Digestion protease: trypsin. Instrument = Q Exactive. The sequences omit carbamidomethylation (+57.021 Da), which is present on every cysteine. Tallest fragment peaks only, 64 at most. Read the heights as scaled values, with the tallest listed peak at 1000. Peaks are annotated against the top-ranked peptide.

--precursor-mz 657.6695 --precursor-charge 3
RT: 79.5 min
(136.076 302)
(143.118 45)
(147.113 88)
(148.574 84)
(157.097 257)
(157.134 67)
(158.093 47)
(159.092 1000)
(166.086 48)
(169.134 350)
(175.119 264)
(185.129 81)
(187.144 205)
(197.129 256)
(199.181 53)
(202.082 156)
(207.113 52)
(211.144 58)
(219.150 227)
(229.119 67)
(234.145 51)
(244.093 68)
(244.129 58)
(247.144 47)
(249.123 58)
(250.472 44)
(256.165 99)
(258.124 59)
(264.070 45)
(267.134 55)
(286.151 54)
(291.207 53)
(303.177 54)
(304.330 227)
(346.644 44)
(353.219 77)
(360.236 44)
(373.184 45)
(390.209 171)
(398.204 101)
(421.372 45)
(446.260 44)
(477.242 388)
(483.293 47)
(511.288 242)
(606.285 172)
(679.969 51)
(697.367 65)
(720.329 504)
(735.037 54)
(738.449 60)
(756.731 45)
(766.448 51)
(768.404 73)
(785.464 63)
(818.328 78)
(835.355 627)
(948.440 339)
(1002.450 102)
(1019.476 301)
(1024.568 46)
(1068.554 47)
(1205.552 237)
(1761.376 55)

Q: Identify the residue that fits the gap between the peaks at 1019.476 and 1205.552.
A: The gap amounts to 186.076; the matching residue is tryptophan (W) at residue mass 186.079.

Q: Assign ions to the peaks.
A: y1 (175.119), y2 (303.177), y3 (390.209), y4 (477.242), y5 (606.285), y6 (720.329), y7 (835.355), y8 (948.440), y9 (1019.476), y10 (1205.552), b2 (157.097), b3 (256.165), b4 (353.219), b8 (766.448), y1-NH3 (158.093), y2-NH3 (286.151), y3-NH3 (373.184), y7-NH3 (818.328), y9-NH3 (1002.450), a8 (738.449), AI-CO internal (157.134), VP-CO internal (169.134), AI internal (185.129), VP internal (197.129), SN internal (202.082), ID internal (229.119), NE internal (244.093), WA internal (258.124), PVSN internal (398.204), PVSNL internal (511.288), PVSNLW internal (697.367), imm. W (159.092)

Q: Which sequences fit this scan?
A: VGVPVSNLWAIDNESSQR
Chance of being right: 99%

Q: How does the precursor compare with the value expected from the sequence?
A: The theoretical value, m/z 657.6692, yields a relative error of +0.5 ppm.

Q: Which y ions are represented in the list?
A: y1, y2, y3, y4, y5, y6, y7, y8, y9 and y10.

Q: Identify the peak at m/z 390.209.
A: That's y3 at m/z 390.209, in other words the last 3 residues (SQR), charge 1+.